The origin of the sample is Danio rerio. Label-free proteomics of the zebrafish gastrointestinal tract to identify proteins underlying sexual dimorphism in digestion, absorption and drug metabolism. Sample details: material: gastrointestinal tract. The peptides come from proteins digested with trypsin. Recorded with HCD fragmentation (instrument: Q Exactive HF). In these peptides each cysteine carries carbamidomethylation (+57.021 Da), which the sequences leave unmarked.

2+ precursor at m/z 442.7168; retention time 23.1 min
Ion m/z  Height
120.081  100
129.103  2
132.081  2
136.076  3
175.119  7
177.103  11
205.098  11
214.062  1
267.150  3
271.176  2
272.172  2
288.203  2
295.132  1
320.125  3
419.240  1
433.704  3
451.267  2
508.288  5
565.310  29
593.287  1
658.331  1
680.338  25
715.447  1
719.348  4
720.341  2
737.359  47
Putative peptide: FGDGGYIR - 0.99
Precursor error: +0.3 ppm | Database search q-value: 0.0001 | Order taken from the database: none
Matched peaks: 120.081 -> imm(F), 136.076 -> imm(Y), 175.119 -> y1, 177.103 -> a2, 205.098 -> b2, 271.176 -> y2-NH3, 288.203 -> y2, 320.125 -> b3, 451.267 -> y3, 508.288 -> y4, 565.310 -> y5, 680.338 -> y6, 719.348 -> y7-H2O, 737.359 -> y7